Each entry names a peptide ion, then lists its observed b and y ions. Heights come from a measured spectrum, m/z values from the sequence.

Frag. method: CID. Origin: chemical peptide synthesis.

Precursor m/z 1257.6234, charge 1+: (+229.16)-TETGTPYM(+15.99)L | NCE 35
442.201 <0.010> "y3"
460.260 <0.120> "b2"
539.253 <0.080> "y4"
561.308 <0.130> "b3"
618.330 <0.130> "b4"
640.301 <0.010> "y5"
719.377 <1.000> "b5"
798.370 <0.040> "y7"
816.430 <0.010> "b6"
927.413 <0.030> "y8"
979.493 <0.350> "b7"
1126.529 <0.390> "b8"

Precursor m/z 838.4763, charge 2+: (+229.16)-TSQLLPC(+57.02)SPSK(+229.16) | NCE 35
331.218 <0.020> "b1"
376.276 <0.030> "y1"
418.250 <0.030> "b2"
463.308 <0.010> "y2"
546.308 <0.160> "b3"
560.361 <0.150> "y3"
629.855 <0.010> "y9^2"
647.393 <0.080> "y4"
659.393 <0.390> "b4"
772.477 <0.760> "b5"
807.423 <0.050> "y5"
869.529 <0.010> "b6"
904.476 <1.000> "y6"
1017.560 <0.180> "y7"
1029.560 <0.030> "b7"
1116.592 <0.040> "b8"
1130.644 <0.060> "y8"
1258.703 <0.020> "y9"
1300.677 <0.010> "b10"
1345.735 <0.030> "y10"

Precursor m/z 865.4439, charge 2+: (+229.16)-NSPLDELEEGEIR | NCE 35
288.203 <0.180> "y2"
344.213 <0.120> "b1"
431.245 <0.190> "b2"
474.267 <0.230> "y4"
528.298 <0.010> "b3"
603.310 <0.230> "y5"
641.382 <0.080> "b4"
732.352 <0.050> "y6"
756.409 <1.000> "b5"
845.436 <0.210> "y7"
885.452 <0.160> "b6"
974.479 <0.720> "y8"
998.536 <0.110> "b7"
1089.506 <0.070> "y9"
1127.578 <0.230> "b8"
1202.590 <0.020> "y10"
1256.621 <0.150> "b9"
1299.643 <0.240> "y11"
1313.642 <0.030> "b10"
1386.675 <0.100> "y12"
1442.685 <0.220> "b11"
1555.769 <0.050> "b12"

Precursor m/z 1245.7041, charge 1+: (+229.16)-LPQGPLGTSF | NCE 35
568.366 <0.080> "b3"
621.324 <0.060> "y6"
625.387 <0.070> "b4"
678.346 <0.170> "y7"
722.440 <0.010> "b5"
806.404 <0.010> "y8"
835.524 <0.100> "b6"
892.545 <0.080> "b7"
903.457 <1.000> "y9"
993.593 <0.140> "b8"
1080.625 <0.150> "b9"

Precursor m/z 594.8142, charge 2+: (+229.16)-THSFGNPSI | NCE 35
219.134 <0.030> "y2"
316.187 <0.480> "y3"
331.218 <0.010> "b1"
380.203 <0.030> "b5^2"
429.709 <0.020> "y8^2"
430.230 <0.030> "y4"
437.224 <0.350> "b6^2"
468.277 <0.090> "b2"
485.751 <0.190> "b7^2"
487.251 <0.030> "y5"
529.267 <0.640> "b8^2"
555.309 <0.090> "b3"
634.320 <0.040> "y6"
702.377 <0.120> "b4"
721.352 <0.050> "y7"
759.399 <0.070> "b5"
858.410 <0.010> "y8"
873.442 <1.000> "b6"

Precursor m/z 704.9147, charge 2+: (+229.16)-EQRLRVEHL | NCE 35
249.140 <0.030> "y4^2"
269.161 <0.090> "y2"
359.213 <0.220> "b1"
383.732 <0.010> "y6^2"
398.203 <0.020> "y3"
456.782 <0.120> "b5^2"
461.783 <0.020> "y7^2"
487.271 <0.050> "b2"
497.272 <0.090> "y4"
506.317 <0.100> "b6^2"
525.812 <1.000> "y8^2"
570.838 <0.930> "b7^2"
639.367 <0.760> "b8^2"
643.372 <0.090> "b3"
653.373 <0.090> "y5"
756.457 <0.040> "b4"
766.457 <0.140> "y6"
912.558 <0.070> "b5"
922.558 <0.020> "y7"
1011.626 <0.020> "b6"
1050.617 <0.160> "y8"
1140.669 <0.060> "b7"

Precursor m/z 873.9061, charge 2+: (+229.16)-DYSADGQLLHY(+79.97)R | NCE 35
345.197 <0.140> "b1"
418.149 <0.040> "y2"
508.260 <0.060> "b2"
555.208 <0.110> "y3"
595.292 <0.030> "b3"
620.280 <0.010> "y10^2"
665.335 <0.030> "b10^2"
666.330 <0.090> "b4"
668.292 <0.070> "y4"
701.811 <0.040> "y11^2"
781.357 <0.990> "b5"
786.850 <0.050> "b11^2"
838.378 <0.060> "b6"
966.456 <1.000> "y7"
1079.521 <0.100> "b8"
1081.483 <0.060> "y8"
1152.520 <0.040> "y9"
1192.605 <0.080> "b9"
1239.552 <0.050> "y10"
1329.664 <0.060> "b10"
1402.615 <0.120> "y11"
1572.693 <0.070> "b11"

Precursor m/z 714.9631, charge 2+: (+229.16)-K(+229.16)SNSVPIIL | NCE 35
245.186 <0.020> "y2"
438.271 <0.070> "b4^2"
455.323 <0.100> "y4"
487.805 <0.330> "b5^2"
536.332 <0.110> "b6^2"
592.874 <0.590> "b7^2"
641.423 <0.020> "y6"
649.416 <1.000> "b8^2"
875.535 <0.020> "b4"
974.604 <0.320> "b5"
1071.656 <0.080> "b6"
1184.740 <0.020> "b7"

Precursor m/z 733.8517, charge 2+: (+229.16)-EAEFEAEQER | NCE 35
304.162 <0.030> "y2"
359.213 <0.330> "b1"
381.175 <0.010> "y6^2"
430.250 <0.180> "b2"
432.220 <0.400> "y3"
559.292 <0.650> "b3"
561.263 <0.060> "y4"
632.300 <0.730> "y5"
706.361 <0.330> "b4"
761.342 <0.120> "y6"
835.404 <1.000> "b5"
906.441 <0.460> "b6"
908.411 <0.540> "y7"
1035.483 <0.720> "b7"
1037.453 <0.270> "y8"
1108.491 <0.510> "y9"
1163.542 <0.190> "b8"
1292.584 <0.350> "b9"